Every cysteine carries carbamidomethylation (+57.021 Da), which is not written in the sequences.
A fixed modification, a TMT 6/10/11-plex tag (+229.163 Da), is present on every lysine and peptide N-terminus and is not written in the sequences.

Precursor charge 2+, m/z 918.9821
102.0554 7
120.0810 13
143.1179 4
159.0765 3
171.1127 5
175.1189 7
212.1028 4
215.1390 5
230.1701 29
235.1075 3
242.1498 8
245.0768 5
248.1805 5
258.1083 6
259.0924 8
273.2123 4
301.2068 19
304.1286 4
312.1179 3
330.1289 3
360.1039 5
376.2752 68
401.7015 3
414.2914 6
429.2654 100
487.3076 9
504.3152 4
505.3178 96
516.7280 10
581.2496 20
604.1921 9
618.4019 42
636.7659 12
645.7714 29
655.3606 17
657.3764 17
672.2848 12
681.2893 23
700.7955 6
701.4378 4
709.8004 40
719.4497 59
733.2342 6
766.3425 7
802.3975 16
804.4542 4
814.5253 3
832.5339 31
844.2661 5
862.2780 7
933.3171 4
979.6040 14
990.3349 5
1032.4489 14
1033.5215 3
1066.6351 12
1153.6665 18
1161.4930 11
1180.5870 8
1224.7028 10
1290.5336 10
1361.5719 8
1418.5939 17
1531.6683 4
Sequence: AIQDFPMTGLEVMR
Certainty: 0.90
Elemental formula: C78[13C]4H134N19[15N]O23S2
Theoretical neutral mass: 1835.9477 Da
Explained intensity: 12%
Bonds covered: 5 of 13
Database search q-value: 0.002
From protein: Glycosyltransferase (DQK91_08370, A0A6P1ZIT0)
Measured neutral mass: 1835.950 Da
Stretches of unproven order: Q3-D4, P6-M13
Fragment annotation:
| m/z | ion |
|---|---|
| 230.1701 | cleaved tag |
| 301.2068 | b1 |
| 657.3764 | b4 |
| 120.0810 | imm(F) |
| 1180.5870 | y10 |
| 102.0554 | imm(E) |
| 175.1189 | y1 |
| 414.2914 | b2 |
| 273.2123 | a1 |
| 1033.5215 | y9 |
Likely co-fragmented peptide: AQPEM[+15.9949]DDEEAGLASSFLTLEK (3+), giving y1 376.2752, b2 429.2654, y2 505.3178, y3 618.4019, b4 655.3606, y4 719.4497, b5 802.3975, y5 832.5339, y6 979.6040, b7 1032.4489, y7 1066.6351, y8 1153.6665, b8 1161.4930, y9 1224.7028, b9 1290.5336, b10 1361.5719, b11 1418.5939, b12 1531.6683

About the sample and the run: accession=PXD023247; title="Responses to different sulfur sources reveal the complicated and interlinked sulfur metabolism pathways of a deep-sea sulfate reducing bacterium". Sample: Oceanidesulfovibrio marinus. Sample details: run type: fraction series; strain: CS1; material: cells. Digest: trypsin. Fragment spectra were generated by HCD and measured on Q Exactive Plus.